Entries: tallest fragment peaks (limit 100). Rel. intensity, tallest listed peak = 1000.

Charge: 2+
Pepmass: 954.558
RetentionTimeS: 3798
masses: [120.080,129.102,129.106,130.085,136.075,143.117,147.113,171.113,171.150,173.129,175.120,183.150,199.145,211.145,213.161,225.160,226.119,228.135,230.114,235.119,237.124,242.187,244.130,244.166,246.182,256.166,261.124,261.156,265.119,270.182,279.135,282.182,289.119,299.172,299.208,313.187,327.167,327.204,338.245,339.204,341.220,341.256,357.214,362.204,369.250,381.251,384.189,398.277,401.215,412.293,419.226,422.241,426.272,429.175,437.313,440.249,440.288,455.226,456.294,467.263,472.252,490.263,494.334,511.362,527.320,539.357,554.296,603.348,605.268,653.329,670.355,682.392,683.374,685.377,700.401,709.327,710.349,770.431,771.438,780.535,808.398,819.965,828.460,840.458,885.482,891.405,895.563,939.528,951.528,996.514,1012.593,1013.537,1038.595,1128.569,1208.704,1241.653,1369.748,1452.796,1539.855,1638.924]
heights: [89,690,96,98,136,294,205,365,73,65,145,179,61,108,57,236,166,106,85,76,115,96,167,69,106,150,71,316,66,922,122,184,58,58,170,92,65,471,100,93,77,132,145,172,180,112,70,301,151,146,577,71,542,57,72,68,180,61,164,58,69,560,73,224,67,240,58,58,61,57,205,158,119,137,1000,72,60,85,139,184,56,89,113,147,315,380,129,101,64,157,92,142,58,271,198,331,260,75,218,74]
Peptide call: GIVVGIKLDQGGAPLAGTNK (confidence 99%)
Modified residues: none
Molecular formula: C84H146N24O26
Calculated mass: 1907.0840 Da
Explained intensity: 72%
Bonds covered: 18 of 19
Organism: Homo sapiens
Measured neutral mass: 1907.101 Da
Order taken from the database: G1-I2
Fragment annotation: y7 = 700.401, b3 = 270.182, y1-18 = 129.102, y4 = 419.226, y5 = 490.263, b5 = 426.272, b2 = 171.113, y13 = 1241.653, y2 = 261.156, y10 = 885.482, a5 = 398.277, a2 = 143.117, y12 = 1128.569, y14 = 1369.748, b6 = 539.357, a6 = 511.362, y16 = 1539.855, y1 = 147.113, b13 = 1208.704, internal APL = 282.182, b8 = 780.535, b4 = 369.250, internal PL-28 = 183.150, y3 = 362.204, internal GIK = 299.208, y2-17 = 244.130, internal GAP = 226.119, y7-18 = 682.392, y11-17 = 996.514, y4-18 = 401.215, internal VVG = 256.166, internal GIKL = 412.293, internal KLD = 357.214, y11 = 1013.537, y8 = 771.438, y14^2+ = 685.377, a4 = 341.256, b9 = 895.563, y7-17 = 683.374, y9 = 828.460, internal PL = 211.145, y1-17 = 130.085, a3 = 242.187, internal GAPL = 339.204, y17^2+ = 819.965, internal AGT = 230.114, y16^2+ = 770.431, y17 = 1638.924, internal VV-28 = 171.150, y5-18 = 472.252, internal PLAGT = 440.249, internal VV = 199.145, internal PLAGTN = 554.296, y6 = 603.348, internal IV = 213.161

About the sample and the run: The sample derives from Homo sapiens. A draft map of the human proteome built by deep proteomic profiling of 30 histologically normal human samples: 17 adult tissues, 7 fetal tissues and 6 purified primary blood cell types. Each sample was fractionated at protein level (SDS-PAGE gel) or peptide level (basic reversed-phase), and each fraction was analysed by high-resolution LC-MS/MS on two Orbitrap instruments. Sample details: clinical group: histologically normal; time: fetal; material: liver; extract: basic reversed-phase peptide fractionation; method: basic reversed-phase fractionation, LTQ Orbitrap Elite; fraction: 19. Proteins were digested with trypsin. Precursor fragmentation: HCD.